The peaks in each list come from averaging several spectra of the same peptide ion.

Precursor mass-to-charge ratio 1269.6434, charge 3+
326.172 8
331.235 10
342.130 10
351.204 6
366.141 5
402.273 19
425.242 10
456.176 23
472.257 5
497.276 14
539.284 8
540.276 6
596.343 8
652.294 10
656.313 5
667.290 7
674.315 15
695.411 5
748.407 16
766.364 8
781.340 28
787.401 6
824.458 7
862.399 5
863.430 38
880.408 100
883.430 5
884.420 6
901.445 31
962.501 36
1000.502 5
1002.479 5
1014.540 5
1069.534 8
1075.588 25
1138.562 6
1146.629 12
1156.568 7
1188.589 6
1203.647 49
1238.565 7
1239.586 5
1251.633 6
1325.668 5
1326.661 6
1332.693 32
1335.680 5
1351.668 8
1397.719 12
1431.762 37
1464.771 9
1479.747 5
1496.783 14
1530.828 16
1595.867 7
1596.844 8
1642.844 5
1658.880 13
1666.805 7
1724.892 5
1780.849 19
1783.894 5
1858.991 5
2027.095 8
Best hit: NPEDPVEVPGGFLSDLNPASLQVVEGALVDC[Carbamidomethyl]SVALAK (99%)
Modified residues: carbamidomethylation on C31 | Explained intensity: 71% | Residues whose order the peaks leave open: N1-D4, P5-V6, P9-F12, S14-L16, P18-A19, S20-L21, C31-V33, L35-K37
Marked peaks: 326.172 internal-PVE, 331.235 y3, 342.130 internal-PED, 402.273 y4, 425.242 internal-PVEV, 456.176 b4, 472.257 internal-PGGFL, 497.276 internal-PASLQ, 596.343 internal-PASLQV, 652.294 b6, 667.290 internal-PEDPVE, 748.407 y7, 781.340 b7, 862.399 b8-H2O, 863.430 y8, 880.408 b8, 962.501 y9, 1075.588 y10, 1146.629 y11, 1203.647 y12, 1238.565 b12, 1239.586 b12 13C, 1332.693 y13, 1351.668 b13, 1431.762 y14, 1530.828 y15, 1658.880 y16, 1666.805 b16, 1724.892 y34-H2O^2, 1780.849 b17, 1858.991 y18, 2027.095 y20

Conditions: Source species: Mus musculus. These are HCD spectra.